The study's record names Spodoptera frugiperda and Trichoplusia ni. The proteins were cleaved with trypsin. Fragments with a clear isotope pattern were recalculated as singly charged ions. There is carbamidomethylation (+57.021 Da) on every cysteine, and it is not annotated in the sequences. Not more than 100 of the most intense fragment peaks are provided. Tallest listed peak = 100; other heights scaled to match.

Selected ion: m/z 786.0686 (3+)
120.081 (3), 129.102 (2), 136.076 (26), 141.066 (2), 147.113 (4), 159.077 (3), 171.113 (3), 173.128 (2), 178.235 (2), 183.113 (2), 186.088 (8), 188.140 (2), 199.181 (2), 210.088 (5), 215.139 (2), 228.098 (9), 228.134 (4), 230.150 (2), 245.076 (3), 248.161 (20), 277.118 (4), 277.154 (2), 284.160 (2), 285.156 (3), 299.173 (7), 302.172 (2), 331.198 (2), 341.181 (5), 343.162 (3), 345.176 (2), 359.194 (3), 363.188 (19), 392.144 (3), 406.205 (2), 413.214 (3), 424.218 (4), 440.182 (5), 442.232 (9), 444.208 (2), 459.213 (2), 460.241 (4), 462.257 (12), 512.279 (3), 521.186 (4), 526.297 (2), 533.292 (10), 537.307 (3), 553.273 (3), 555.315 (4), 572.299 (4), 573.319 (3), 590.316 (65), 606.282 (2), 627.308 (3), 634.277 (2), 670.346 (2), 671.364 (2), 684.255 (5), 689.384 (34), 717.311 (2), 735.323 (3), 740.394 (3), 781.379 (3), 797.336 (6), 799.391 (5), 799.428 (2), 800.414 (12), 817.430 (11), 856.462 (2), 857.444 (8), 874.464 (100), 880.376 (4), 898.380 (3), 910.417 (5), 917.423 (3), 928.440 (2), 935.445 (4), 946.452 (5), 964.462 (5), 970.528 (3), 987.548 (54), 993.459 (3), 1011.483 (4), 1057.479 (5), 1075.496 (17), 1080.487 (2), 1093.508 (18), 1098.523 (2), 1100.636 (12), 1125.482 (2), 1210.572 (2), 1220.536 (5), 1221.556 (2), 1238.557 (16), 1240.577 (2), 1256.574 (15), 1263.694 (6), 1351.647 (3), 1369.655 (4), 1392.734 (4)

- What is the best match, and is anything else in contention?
  GTSLTLDEFEYILGQVGAVDTK, probability 99%

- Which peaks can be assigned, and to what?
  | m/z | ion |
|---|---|
| 120.081 | immonium F |
| 129.102 | y1-H2O |
| 136.076 | immonium Y |
| 141.066 | b2-H2O |
| 147.113 | y1 |
| 159.077 | b2 |
| 171.113 | int. LG |
| 186.088 | int. GQ |
| 215.139 | int. LT |
| 228.098 | b3-H2O |
| 228.134 | int. QV |
| 230.150 | y2-H2O |
| 245.076 | int. DE |
| 248.161 | y2 |
| 277.118 | int. EF |
| 277.154 | int. YI |
| 284.160 | int. TSL-H2O |
| 285.156 | int. GQV |
| 299.173 | int. LGQ |
| 302.172 | int. TSL |
| 331.198 | a4 |
| 341.181 | b4-H2O |
| 343.162 | int. GAVD |
| 345.176 | y3-H2O |
| 359.194 | b4 |
| 363.188 | y3 |
| 392.144 | int. DEF |
| 440.182 | int. FEY |
| 442.232 | b5-H2O |
| 460.241 | b5 |
| 462.257 | y4 |
| 521.186 | int. DEFE |
| 533.292 | y5 |
| 555.315 | b6-H2O |
| 572.299 | y6-H2O |
| 573.319 | b6 |
| 590.316 | y6 |
| 670.346 | b7-H2O |
| 689.384 | y7 |
| 799.391 | b8-H2O |
| 799.428 | y8-H2O |
| 800.414 | y8-NH3 |
| 856.462 | y9-H2O |
| 857.444 | y9-NH3 |
| 874.464 | y9 |
| 946.452 | b9-H2O |
| 964.462 | b9 |
| 970.528 | y10-NH3 |
| 987.548 | y10 |
| 1075.496 | b10-H2O |
| 1093.508 | b10 |
| 1100.636 | y11 |
| 1238.557 | b11-H2O |
| 1256.574 | b11 |
| 1263.694 | y12 |
| 1351.647 | b12-H2O |
| 1369.655 | b12 |
| 1392.734 | y13 |

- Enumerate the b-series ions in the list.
  b2, b4, b5, b6, b9, b10, b11 and b12.

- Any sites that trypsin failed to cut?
  Missed sites: 0.

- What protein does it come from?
  Viral IAP-associated factor homolog (LOC113504833, A0A7E5WSG6, Trichoplusia ni), residues 186 to 207.